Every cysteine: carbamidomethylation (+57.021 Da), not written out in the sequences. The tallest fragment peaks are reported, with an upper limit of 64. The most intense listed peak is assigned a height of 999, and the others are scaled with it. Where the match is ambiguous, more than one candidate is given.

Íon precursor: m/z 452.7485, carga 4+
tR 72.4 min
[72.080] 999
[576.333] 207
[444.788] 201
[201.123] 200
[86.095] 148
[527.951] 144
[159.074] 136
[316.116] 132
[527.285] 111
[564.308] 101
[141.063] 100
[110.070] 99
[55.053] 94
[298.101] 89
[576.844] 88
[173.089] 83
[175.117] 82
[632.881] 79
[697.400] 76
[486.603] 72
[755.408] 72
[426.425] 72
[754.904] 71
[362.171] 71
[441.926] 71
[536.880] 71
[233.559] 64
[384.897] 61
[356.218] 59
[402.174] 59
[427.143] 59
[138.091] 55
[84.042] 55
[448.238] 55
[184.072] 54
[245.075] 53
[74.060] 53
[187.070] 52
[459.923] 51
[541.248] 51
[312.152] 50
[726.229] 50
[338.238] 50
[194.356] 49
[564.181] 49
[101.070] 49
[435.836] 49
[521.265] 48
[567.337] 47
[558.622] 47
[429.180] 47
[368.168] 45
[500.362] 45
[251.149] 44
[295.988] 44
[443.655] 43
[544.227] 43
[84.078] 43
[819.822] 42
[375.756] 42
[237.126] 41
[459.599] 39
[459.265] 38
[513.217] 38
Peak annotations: y1 = 175.117, y4 = 500.362, y6(2+) = 375.756, y9(2+) = 576.333, y10(2+) = 632.881, y11(2+) = 697.400, y12(2+) = 754.904, y13(3+) = 527.285, b5 = 544.227, y9-H2O(2+) = 567.337, a2 = 201.123, precursor-H2O(4+) = 448.238, int. AD = 187.070, int. DE = 245.075, int. HL = 251.149, int. EAD-H2O = 298.101, int. EAD = 316.116, int. TYH = 402.174, Imm-V = 72.080, Imm-T = 74.060, Imm-L/I = 86.095, Imm-H = 110.070, y12(2+) M+1 = 755.408
Potential peptides:
* VEADELTYHLHIVIR - 99%
Elemental formula: C82H130N22O24 | Calculated mass: 1806.9628 Da | Error: +1.1 ppm | Share of listed intensity explained: 52% | Bond coverage: 8 of 14 | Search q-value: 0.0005 | Protein: Metal-dependent carboxypeptidase (HFX_0384, I3R1L0) | Location: 350-364 | Taxon: Haloferax mediterranei

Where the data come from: Species: Haloferax mediterranei ATCC 33500. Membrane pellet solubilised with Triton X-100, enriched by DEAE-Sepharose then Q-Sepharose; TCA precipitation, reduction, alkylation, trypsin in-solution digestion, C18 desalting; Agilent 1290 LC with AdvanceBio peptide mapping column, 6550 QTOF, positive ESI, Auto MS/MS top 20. Conditions of this sample: strain: R-4 (ATCC 33500); material: membrane fraction (detergent micelles); genotype: wild type; treatment: anaerobic with 50 mM nitrate (denitrifying); time: 6 days anaerobic incubation; medium: 20% salt water with 0.5% yeast extract; extract: Triton X-100 solubilised membrane proteins; method: reversed-phase peptide LC, positive ESI QTOF, Auto MS/MS. Protease used: trypsin. Method used for fragmentation: CID.